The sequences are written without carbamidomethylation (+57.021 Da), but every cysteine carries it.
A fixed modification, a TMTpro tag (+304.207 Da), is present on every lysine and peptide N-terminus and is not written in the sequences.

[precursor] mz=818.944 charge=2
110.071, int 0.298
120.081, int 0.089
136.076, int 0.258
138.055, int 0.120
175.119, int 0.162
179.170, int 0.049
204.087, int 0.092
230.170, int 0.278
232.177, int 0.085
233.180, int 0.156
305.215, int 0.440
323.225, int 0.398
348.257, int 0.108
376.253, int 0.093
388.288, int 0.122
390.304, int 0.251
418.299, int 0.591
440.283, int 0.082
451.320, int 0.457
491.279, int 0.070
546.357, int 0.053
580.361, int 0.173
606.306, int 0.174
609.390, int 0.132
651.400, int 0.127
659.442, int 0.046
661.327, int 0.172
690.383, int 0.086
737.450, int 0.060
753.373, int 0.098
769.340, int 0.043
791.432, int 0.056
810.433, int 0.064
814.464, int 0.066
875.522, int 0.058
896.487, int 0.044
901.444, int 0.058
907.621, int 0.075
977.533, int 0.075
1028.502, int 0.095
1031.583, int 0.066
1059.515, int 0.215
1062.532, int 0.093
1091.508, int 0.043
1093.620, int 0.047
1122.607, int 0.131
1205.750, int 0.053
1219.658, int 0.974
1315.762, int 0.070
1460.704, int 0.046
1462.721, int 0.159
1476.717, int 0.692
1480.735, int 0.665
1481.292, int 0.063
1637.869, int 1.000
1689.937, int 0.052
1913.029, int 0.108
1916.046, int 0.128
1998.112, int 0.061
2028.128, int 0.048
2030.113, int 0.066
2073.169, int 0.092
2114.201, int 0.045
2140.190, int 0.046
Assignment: ADDFFQGTK
Posterior probability: 0.90
Calculated monoisotopic mass: 1635.8754 Da; Intensity explained: 18%; Bond coverage: 7 of 8; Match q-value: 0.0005; From protein: Dihydropyrimidinase-related protein 2 (Dpysl2, P47942); Residues: 86-94; Observed mass: 1635.873 Da
What each peak is: 451.320: y1; 609.390: y3; 737.450: y4; 1031.583: y6; 376.253: b1; 491.279: b2; 606.306: b3; 753.373: b4; 1028.502: b6; 348.257: a1; 810.433: p-NH3^2; 120.081: immonium F; 305.215: cleaved tag

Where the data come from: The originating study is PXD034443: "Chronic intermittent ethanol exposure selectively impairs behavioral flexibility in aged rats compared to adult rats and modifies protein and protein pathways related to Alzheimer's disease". Source species: Rattus norvegicus. Sample conditions: material: hippocampus; time: aged (70 weeks old at start); tmt mix: ethanol gavage and water gavage rats; fraction: 3. Protease for the digest: trypsin. Note that the instrument was Q Exactive HF.